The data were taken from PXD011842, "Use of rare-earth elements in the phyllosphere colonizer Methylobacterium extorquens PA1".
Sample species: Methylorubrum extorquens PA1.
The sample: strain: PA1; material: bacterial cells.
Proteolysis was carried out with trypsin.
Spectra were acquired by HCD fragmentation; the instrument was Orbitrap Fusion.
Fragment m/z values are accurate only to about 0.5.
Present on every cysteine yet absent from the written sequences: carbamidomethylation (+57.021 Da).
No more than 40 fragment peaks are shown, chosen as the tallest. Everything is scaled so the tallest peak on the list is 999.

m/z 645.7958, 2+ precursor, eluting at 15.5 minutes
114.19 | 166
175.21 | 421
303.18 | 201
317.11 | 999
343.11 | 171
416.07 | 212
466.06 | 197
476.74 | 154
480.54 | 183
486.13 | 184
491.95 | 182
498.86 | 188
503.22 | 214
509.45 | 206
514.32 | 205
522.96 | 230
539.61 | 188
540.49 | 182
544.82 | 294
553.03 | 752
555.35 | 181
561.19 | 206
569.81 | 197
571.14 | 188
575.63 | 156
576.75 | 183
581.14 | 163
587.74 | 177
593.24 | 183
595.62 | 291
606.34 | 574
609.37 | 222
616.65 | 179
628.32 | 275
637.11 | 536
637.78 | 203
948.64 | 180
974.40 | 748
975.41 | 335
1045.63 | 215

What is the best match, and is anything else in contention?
{"ADRSWNEDAAR": 0.99}

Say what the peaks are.
y(1)+ 175.21 | y(3)+ 317.11 | b(3)+ 343.11 | y(9)++ 553.03 | y(5)+ 561.19 | p-H2O++ 637.11 | y(8)+ 948.64 | b(8)+ 974.40 | b(8)+ M+1 975.41 | b(9)+ 1045.63

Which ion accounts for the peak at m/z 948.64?
What appears at m/z 948.64 is y(8)+, namely the last 8 residues (SWNEDAAR), charge 1+.